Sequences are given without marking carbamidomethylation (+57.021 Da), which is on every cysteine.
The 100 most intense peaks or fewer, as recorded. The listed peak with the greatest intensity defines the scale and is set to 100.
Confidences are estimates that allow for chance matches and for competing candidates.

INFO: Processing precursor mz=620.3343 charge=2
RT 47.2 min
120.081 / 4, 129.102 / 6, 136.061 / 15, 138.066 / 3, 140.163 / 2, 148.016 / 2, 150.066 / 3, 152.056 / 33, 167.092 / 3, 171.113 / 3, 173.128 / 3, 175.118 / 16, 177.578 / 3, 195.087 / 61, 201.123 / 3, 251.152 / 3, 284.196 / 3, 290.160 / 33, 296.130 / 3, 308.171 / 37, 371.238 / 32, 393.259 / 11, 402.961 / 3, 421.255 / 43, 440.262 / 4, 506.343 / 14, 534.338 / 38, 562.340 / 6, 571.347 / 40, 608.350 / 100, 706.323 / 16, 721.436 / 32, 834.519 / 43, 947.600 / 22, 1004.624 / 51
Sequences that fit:
1) HGLLLPAS[Phospho]PVR - 0.99
PTMs: phosphorylation on S8 | Molecular formula: C53H91N16O16P | Monoisotopic mass: 1238.6537 Da | Error: +0.3 ppm | Matched intensity: 87% | Bonds covered: 6 of 10 | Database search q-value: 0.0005 | Protein: PPP2R1A-PPP2R2A-interacting phosphatase regulator 1 (PABIR1, Q96E09) | Species: Homo sapiens | Neutral mass: 1238.654 Da
Ions assigned: 175.118 y1 | 371.238 y3 | 706.323 y6 | 195.087 b2 | 308.171 b3 | 421.255 b4 | 534.338 b5 | 440.262 y4-H3PO4 | 608.350 y6-H3PO4 | 721.436 y7-H3PO4 | 834.519 y8-H3PO4 | 947.600 y9-H3PO4 | 1004.624 y10-H3PO4 | 290.160 b3-H2O | 167.092 a2 | 393.259 a4 | 506.343 a5 | 571.347 precursor-H3PO4 2+ | 171.113 internal GL | 284.196 internal GLL

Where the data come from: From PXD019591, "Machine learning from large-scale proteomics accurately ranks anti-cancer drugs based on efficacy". Sample origin: Homo sapiens. Sample details: material: cancer cell line. The digest was prepared with trypsin. Acquisition was done on Q Exactive Plus.